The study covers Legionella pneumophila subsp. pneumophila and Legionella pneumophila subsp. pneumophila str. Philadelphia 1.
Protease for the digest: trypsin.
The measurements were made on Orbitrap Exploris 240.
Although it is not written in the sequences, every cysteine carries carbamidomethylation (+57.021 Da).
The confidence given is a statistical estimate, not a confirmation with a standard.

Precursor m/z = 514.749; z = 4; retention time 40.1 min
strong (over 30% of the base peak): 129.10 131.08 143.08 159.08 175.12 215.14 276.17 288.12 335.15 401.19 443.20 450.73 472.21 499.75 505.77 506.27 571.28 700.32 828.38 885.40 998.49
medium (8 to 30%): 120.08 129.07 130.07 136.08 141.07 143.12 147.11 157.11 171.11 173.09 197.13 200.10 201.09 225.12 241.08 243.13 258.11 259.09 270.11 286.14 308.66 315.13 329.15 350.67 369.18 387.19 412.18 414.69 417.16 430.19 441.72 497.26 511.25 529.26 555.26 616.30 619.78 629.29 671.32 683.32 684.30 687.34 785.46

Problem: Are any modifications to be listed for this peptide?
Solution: Negative.

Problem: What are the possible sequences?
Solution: AATGEVISAEELGGAEVHCR (confidence 99%)

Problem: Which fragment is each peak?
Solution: int. GA 129.07, int. TG-CO 131.08, int. TG-H2O 141.07, b2 143.08, int. LG-CO 143.12, y1-H2O 157.11, int. TG 159.08, int. LG 171.11, int. AT 173.09, y1 175.12, int. AE 201.09, int. EL-CO 215.14, int. EL-H2O 225.12, int. EE-H2O 241.08, int. EL 243.13, int. GAE 258.11, int. EE 259.09, int. TGE-H2O 270.11, y4^2 286.14, int. TGE 288.12, int. GGAE 315.13, y2 335.15, y5^2 350.67, int. TGEV 387.19, b5-H2O 412.18, y7^2 414.69, int. SAEE 417.16, b5 430.19, y8^2 443.20, y3 472.21, y9^2 499.75, b6-H2O 511.25, b6 529.26, y10-H2O^2 555.26, y4 571.28, y11-H2O^2 619.78, y5 700.32, y7 828.38, y8 885.40, y9 998.49

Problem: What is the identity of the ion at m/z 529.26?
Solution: m/z 529.26: b6, the first 6 residues (AATGEV), charge 1+.

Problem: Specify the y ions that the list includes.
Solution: y1, y2, y3, y4, y5, y7, y8 and y9.

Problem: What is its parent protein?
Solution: Propionyl CoA carboxylase beta subunit (lpg1827, Q5ZUH1, Legionella pneumophila), residues 221 to 240.

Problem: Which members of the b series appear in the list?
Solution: b2, b5 and b6.